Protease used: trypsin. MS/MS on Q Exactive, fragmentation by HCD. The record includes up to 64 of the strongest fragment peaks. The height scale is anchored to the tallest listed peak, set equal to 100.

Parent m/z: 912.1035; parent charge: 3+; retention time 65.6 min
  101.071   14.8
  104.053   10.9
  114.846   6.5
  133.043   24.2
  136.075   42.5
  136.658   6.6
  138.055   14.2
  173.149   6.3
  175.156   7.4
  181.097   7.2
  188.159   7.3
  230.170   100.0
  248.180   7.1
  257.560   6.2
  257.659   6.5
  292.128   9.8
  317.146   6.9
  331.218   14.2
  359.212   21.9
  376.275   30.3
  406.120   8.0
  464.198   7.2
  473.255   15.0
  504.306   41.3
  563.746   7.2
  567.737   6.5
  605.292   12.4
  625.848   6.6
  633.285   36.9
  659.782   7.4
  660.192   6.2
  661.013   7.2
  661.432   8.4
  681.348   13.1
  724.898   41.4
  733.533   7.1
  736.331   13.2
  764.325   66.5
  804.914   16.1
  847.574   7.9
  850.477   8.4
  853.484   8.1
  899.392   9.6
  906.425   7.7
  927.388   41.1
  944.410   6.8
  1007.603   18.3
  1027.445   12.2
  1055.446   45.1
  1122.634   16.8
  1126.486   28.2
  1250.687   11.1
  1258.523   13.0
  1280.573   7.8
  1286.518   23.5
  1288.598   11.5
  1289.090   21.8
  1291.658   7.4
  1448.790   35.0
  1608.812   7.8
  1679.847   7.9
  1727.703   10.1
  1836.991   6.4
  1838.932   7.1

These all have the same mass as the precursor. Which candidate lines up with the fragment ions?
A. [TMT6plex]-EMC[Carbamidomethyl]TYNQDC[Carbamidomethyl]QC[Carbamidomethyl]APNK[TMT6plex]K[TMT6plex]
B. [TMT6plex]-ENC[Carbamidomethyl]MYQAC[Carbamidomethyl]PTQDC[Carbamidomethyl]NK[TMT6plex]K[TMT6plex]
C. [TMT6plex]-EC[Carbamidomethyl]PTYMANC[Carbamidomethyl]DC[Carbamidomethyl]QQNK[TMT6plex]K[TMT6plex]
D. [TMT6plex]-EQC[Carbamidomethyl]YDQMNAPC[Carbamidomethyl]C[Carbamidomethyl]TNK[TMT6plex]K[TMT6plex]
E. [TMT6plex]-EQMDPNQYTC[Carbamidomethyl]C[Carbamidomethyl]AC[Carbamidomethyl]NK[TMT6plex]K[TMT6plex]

The answer is B, [TMT6plex]-ENC[Carbamidomethyl]MYQAC[Carbamidomethyl]PTQDC[Carbamidomethyl]NK[TMT6plex]K[TMT6plex]. b and y ions with a match: 4 for A, 22 for B, 4 for C, 4 for D and 7 for E.

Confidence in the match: confident
Peak labels: {"Q immonium": 101.071, "M immonium": 104.053, "C(cam) immonium": 133.043, "Y immonium": 136.075, "cleaved tag": 230.170, "internal YQ": 292.128, "a1": 331.218, "b1": 359.212, "y1": 376.275, "internal NC[Carbamidomethyl]M": 406.120, "b2": 473.255, "y4²⁺": 504.306, "a3": 605.292, "y6²⁺": 625.848, "b3": 633.285, "y8²⁺": 724.898, "y2": 733.533, "a4": 736.331, "b4": 764.325, "y9²⁺": 804.914, "y3": 847.574, "a5": 899.392, "prec-NH3³⁺": 906.425, "b5": 927.388, "y4": 1007.603, "a6": 1027.445, "b6": 1055.446, "y5": 1122.634, "b7": 1126.486, "y6": 1250.687, "a8": 1258.523, "b8": 1286.518, "y8": 1448.790, "y9": 1608.812, "y10": 1679.847, "b12": 1727.703}